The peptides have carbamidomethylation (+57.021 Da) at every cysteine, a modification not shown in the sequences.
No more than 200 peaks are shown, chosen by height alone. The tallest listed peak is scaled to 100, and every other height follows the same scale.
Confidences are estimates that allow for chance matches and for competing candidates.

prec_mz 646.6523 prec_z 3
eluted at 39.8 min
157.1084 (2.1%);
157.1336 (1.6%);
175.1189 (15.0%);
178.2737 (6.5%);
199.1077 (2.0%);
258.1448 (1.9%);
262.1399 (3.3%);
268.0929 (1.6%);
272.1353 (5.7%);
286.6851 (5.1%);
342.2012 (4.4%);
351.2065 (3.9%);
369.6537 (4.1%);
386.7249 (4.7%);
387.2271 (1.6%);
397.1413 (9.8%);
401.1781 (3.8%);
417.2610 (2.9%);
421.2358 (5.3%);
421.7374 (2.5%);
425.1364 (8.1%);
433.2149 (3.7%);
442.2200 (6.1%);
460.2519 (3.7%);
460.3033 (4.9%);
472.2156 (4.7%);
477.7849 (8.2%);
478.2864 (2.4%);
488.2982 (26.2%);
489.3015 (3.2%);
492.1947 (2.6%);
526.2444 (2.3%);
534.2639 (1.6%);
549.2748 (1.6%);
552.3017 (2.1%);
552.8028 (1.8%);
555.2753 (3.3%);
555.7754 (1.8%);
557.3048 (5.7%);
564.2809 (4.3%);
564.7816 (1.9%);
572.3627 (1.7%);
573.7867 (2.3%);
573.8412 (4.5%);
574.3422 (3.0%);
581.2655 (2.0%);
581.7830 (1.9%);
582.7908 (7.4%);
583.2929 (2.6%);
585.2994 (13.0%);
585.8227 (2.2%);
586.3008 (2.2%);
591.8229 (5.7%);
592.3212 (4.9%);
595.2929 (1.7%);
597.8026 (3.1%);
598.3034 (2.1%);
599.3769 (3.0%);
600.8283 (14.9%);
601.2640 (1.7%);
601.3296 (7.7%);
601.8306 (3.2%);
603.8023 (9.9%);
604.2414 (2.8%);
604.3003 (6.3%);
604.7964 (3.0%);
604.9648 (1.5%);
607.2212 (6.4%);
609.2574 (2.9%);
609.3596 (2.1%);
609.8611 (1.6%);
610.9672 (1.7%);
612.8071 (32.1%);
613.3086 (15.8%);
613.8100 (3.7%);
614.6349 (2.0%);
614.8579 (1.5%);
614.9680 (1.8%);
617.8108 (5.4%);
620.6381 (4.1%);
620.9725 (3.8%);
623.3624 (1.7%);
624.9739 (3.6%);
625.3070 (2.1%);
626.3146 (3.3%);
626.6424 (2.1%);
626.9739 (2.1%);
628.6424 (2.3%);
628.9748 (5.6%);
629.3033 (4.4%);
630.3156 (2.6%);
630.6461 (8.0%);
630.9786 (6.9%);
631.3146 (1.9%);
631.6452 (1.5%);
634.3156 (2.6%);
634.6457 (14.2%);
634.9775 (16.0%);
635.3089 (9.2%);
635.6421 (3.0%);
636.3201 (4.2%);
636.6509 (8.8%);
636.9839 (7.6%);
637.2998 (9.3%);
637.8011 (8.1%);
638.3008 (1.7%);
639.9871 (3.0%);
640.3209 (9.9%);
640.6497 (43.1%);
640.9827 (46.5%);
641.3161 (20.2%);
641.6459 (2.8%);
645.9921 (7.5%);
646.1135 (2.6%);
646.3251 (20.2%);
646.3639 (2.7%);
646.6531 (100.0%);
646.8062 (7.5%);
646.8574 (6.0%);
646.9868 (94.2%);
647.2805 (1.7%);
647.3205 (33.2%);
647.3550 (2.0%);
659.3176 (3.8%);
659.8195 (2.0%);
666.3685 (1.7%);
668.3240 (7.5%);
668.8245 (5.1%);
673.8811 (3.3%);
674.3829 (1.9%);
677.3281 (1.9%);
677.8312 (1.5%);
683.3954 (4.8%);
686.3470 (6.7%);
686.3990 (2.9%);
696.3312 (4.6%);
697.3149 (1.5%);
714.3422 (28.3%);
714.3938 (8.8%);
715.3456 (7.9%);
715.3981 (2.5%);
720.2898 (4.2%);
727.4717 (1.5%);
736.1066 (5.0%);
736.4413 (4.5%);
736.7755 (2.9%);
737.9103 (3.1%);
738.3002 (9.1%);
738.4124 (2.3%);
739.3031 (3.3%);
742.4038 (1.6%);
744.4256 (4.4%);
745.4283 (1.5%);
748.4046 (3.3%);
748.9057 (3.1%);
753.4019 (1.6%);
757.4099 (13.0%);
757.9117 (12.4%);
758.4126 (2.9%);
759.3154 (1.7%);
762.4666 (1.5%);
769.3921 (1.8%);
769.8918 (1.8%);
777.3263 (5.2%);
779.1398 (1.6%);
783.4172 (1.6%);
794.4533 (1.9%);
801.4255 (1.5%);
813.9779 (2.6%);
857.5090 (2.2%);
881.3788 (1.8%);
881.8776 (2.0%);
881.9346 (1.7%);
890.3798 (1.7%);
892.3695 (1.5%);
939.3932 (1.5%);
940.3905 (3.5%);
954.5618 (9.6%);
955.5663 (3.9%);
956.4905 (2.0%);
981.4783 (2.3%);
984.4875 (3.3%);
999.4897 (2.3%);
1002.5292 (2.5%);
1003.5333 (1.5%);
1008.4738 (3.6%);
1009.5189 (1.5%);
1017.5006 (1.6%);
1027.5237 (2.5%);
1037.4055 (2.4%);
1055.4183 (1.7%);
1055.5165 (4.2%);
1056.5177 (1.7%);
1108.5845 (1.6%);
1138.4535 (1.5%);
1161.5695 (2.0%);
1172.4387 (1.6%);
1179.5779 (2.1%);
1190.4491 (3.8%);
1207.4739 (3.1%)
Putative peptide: RDEAIEPPFSAEQLRR and an aluminium ion in place of three protons (+23.958 Da), position not fixed by the fragments, probability 0.90
Source protein: DNA replication licensing factor MCM6 (MCM6, P53091) | Taxon: Saccharomyces cerevisiae
Matched peaks:
m/z 175.1189: y1
m/z 572.3627: y4
m/z 286.6851: y4 2+
m/z 351.2065: y5 2+
m/z 386.7249: y6 2+
m/z 552.3017: y9 2+
m/z 600.8283: y10 2+
m/z 677.3281: y11 2+
m/z 769.3921: y13 2+
m/z 272.1353: b2
m/z 401.1781: b3
m/z 472.2156: b4
m/z 585.2994: b5
m/z 738.3002: b6
m/z 369.6537: b6 2+
m/z 157.1084: y1-H2O
m/z 683.3954: y5-H2O
m/z 342.2012: y5-H2O 2+
m/z 421.2358: y7-H2O 2+
m/z 591.8229: y10-H2O 2+
m/z 668.3240: y11-H2O 2+
m/z 720.2898: b6-H2O
m/z 557.3048: a5
m/z 640.6497: precursor-H2O 3+
m/z 646.6531: precursor 3+
m/z 387.2271: y6 2+ isotope
m/z 421.7374: y7-H2O 2+ isotope
m/z 552.8028: y9 2+ isotope
m/z 586.3008: b5 isotope
m/z 592.3212: y10-H2O 2+ isotope
m/z 601.3296: y10 2+ isotope
m/z 601.8306: y10 2+ 2nd isotope
m/z 640.9827: precursor-H2O 3+ isotope
m/z 641.3161: precursor-H2O 3+ 2nd isotope
m/z 641.6459: precursor-H2O 3+ 3rd isotope
m/z 646.9868: precursor 3+ isotope
m/z 647.3205: precursor 3+ 2nd isotope
m/z 668.8245: y11-H2O 2+ isotope
m/z 677.8312: y11 2+ isotope
m/z 739.3031: b6 isotope
m/z 769.8918: y13 2+ isotope

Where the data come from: Sample origin: Saccharomyces cerevisiae. Conditions of this sample: run type: fraction series; material: purified MCM2-7 double hexamer-Sld3/Sld7 protein complex; treatment: BS3 crosslinking; dose: 5 mM BS3; extract: tryptic peptides, size exclusion enriched crosslinked peptides; fraction: SEC fraction 10. Proteins were proteolysed with trypsin. Acquisition was done on Orbitrap Fusion Lumos.